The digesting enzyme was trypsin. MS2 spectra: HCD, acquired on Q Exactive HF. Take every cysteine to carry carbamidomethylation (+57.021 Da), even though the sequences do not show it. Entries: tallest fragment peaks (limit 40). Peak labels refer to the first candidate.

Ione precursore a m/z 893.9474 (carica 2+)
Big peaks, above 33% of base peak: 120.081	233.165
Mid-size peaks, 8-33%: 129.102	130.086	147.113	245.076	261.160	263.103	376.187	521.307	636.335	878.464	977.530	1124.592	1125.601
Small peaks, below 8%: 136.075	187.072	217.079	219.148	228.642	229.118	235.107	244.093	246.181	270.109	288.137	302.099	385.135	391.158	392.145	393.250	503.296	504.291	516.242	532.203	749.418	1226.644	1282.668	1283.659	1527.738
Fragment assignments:
120.081 → immonium F
129.102 → y1-H2O
130.086 → y1-NH3
147.113 → y1
187.072 → EG internal
229.118 → VE internal
233.165 → a2
235.107 → FD-CO internal
244.093 → DQ internal
245.076 → DE internal
246.181 → y2
261.160 → b2
263.103 → FD internal
302.099 → DEG internal
376.187 → b3
391.158 → DQF internal
392.145 → FDE internal
393.250 → y3
503.296 → y4-H2O
521.307 → y4
636.335 → y5
749.418 → y6
878.464 → y7
977.530 → y8
1124.592 → y9
1125.601 → y9 13C
1282.668 → y11
Peptide matches: {"LFDEGTFVELDQFVK": "confident"}
Modified residues: none; Elemental formula: C84H123N17O26; Error: -1.3 ppm; Share of listed intensity explained: 85%; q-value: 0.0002; Precursor neutral mass: 1785.880 Da